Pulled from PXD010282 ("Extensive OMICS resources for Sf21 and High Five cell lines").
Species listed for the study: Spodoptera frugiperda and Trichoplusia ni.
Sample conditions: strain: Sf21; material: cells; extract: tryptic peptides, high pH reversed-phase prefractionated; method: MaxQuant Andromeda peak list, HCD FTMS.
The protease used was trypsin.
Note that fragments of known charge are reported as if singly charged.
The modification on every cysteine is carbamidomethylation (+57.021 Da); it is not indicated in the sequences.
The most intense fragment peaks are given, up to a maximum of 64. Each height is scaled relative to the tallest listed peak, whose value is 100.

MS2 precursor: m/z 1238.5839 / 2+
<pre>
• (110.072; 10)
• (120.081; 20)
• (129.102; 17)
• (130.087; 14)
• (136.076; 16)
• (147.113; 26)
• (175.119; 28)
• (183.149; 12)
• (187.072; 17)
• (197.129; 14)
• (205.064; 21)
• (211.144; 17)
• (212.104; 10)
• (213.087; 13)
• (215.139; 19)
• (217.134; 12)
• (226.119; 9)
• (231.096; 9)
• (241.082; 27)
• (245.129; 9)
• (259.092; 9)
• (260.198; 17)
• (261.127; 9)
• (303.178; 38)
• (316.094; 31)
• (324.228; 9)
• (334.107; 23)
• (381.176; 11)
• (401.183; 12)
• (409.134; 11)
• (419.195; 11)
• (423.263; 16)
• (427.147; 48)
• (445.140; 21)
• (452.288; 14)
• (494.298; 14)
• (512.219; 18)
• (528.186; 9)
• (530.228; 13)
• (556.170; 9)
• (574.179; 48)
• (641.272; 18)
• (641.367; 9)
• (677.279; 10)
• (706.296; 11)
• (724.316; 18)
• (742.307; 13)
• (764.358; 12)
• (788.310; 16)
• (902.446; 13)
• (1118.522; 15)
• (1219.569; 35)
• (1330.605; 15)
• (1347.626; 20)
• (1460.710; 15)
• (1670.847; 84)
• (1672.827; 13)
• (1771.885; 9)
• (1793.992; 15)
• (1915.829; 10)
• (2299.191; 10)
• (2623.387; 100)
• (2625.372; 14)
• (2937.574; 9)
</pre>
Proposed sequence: EEEGM[Oxidation]LTPLLQTSECTFAYIK
Estimated confidence: almost certain
PTMs: oxidation on M5
Elemental formula: C108H170N24O38S2
Intensity explained: 59%
Bonds covered: 13 of 20
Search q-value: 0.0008
Measured neutral mass: 2475.153 Da
Assigned peaks: {"imm F": 120.081, "y1-H2O": 129.102, "y1-NH3": 130.087, "imm Y": 136.076, "y1": 147.113, "internal PL-CO": 183.149, "internal EG": 187.072, "internal LT-H2O": 197.129, "internal GM[Oxidation]": 205.064, "internal PL": 211.144, "internal LT": 215.139, "a2": 231.096, "b2-H2O": 241.082, "b2": 259.092, "y2": 260.198, "internal M[Oxidation]L": 261.127, "internal EGM[Oxidation]-H2O": 316.094, "internal PLL": 324.228, "internal EGM[Oxidation]": 334.107, "internal GM[Oxidation]LT": 419.195, "y3": 423.263, "b4-H2O": 427.147, "internal PLLQ": 452.288, "y4": 494.298, "b5-H2O": 574.179, "y5": 641.367, "b7-H2O": 788.310, "y7": 902.446, "y9": 1118.522, "y10": 1219.569, "y11-NH3": 1330.605, "y11": 1347.626, "y12": 1460.710, "y14": 1670.847, "y15": 1771.885}